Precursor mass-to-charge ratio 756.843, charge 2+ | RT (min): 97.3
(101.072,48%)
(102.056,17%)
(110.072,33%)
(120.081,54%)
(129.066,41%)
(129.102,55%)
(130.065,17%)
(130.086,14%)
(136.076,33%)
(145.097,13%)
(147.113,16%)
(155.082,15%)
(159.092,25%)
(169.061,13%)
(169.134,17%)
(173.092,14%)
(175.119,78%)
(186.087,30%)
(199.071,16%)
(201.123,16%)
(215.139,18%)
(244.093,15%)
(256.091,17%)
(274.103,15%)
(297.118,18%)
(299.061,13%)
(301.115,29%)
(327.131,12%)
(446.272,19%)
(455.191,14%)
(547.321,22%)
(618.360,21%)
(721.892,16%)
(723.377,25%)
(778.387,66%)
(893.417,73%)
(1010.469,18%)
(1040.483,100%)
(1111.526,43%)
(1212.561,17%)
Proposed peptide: GAGDTAFDC[Carbamidomethyl]ATSALR
ID confidence: almost certain, 99%
Modifications: carbamidomethylation on C9 | Formula: C61H97N19O24S | Calculated monoisotopic mass: 1511.6675 Da | Cleavages seen: 11 of 14 | Protein match: Dihydropyrimidine dehydrogenase [NADP(+)] (DPYD, Q12882) | Taxon: Homo sapiens
Marked peaks: 175.119 y1, 446.272 y4, 547.321 y5, 618.360 y6, 778.387 y7, 893.417 y8, 1040.483 y9, 1111.526 y10, 1212.561 y11, 129.066 b2, 186.087 b3, 301.115 b4, 455.191 b6-18, 101.072 a2, 145.097 internal TA-28, 155.082 internal TA-18, 173.092 internal TA, 244.093 internal AGD, 256.091 internal GDT-18, 274.103 internal GDT, 120.081 imm(F)

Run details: In terms of species, the sample is from Homo sapiens. The sample: material: peripheral blood mononuclear cells; treatment: untreated control; extract: cytoplasmic proteins; method: LC-MS/MS, Q Exactive. The method of fragmentation was HCD.